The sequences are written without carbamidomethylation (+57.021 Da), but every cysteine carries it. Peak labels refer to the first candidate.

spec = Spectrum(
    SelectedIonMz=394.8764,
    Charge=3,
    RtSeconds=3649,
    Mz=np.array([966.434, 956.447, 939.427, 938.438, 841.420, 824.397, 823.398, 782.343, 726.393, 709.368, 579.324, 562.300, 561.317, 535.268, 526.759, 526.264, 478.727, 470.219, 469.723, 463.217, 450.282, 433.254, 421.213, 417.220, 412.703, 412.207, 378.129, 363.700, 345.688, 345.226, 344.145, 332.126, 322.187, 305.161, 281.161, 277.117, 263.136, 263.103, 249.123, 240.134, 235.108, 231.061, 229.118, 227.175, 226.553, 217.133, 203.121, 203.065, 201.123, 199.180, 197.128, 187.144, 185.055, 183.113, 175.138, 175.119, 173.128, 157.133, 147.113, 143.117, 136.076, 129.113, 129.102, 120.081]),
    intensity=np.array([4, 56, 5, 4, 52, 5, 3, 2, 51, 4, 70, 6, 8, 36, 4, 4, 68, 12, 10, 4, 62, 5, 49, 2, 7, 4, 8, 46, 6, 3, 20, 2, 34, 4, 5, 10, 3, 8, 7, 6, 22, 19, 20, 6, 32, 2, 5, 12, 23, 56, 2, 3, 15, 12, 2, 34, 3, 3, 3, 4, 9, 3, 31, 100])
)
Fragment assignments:
120.081 → immonium F
129.113 → immonium R
175.119 → y1
199.180 → a2
201.123 → int. LD-CO
203.065 → int. DD-CO
217.133 → y3-NH3++
227.175 → b2
229.118 → int. LD
231.061 → int. DD
235.108 → int. DF-CO
249.123 → int. FE-CO
263.103 → int. DF
277.117 → int. FE
281.161 → y4-H2O++
305.161 → y2-NH3
322.187 → y2
344.145 → int. LDD
363.700 → y5++
378.129 → int. DDF
412.207 → y6-H2O++
412.703 → y6-NH3++
421.213 → y6++
433.254 → y3-NH3
450.282 → y3
469.723 → y7-H2O++
470.219 → y7-NH3++
478.727 → y7++
526.264 → y8-H2O++
526.759 → y8-NH3++
535.268 → y8++
561.317 → y4-H2O
562.300 → y4-NH3
579.324 → y4
709.368 → y5-NH3
726.393 → y5
824.397 → y6-NH3
841.420 → y6
938.438 → y7-H2O
939.427 → y7-NH3
956.447 → y7
Best match: LLDDFEKFR (very high, 99%)
Bonds covered: 8 of 8 | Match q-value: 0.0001 | Species: Fervidobacterium pennivorans | Precursor neutral mass: 1181.607 Da | Residues the ladder does not order: none

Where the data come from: Sampled organism(s): Fervidobacterium pennivorans DSM 9078. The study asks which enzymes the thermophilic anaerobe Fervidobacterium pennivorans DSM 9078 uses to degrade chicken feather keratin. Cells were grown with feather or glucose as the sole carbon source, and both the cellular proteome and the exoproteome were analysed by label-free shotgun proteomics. Sample details: strain: DSM 9078; genome: CP003260. Proteins were digested with trypsin. Instrument for these spectra: Orbitrap Exploris 480.